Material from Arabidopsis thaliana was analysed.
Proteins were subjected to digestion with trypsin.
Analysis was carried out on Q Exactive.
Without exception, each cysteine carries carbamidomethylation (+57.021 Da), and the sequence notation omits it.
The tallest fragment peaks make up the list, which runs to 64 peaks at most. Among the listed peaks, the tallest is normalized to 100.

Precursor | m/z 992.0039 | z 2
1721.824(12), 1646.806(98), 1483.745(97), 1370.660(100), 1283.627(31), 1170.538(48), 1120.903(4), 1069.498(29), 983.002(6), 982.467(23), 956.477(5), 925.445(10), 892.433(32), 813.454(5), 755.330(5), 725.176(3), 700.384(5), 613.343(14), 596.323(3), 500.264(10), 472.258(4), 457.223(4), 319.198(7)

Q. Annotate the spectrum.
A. 755.330 (y_7); 925.445 (y_9 +GL); 982.467 (y_10 +G); 1069.498 (y_11 +S); 1170.538 (y_12 +T); 1283.627 (y_13 +L); 1370.660 (y_14 +S); 1483.745 (y_15 +L); 1646.806 (y_16 +Y); 892.433 (y_17 2+ +H); 956.477 (y_18 2+ +K); 500.264 (b_4); 613.343 (b_5 +L); 700.384 (b_6 +S); 813.454 (b_7 +L); 1721.824 (b_17); 596.323 (b_5-NH3); 983.002 (precursor-H2O 2+)

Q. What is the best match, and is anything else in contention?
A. AKHYLSLTSGGLGAYSDSR (0.99)

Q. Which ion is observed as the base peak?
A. The ion y_14 accounts for m/z 1370.660: the last 14 residues (SLTSGGLGAYSDSR), charge 1+.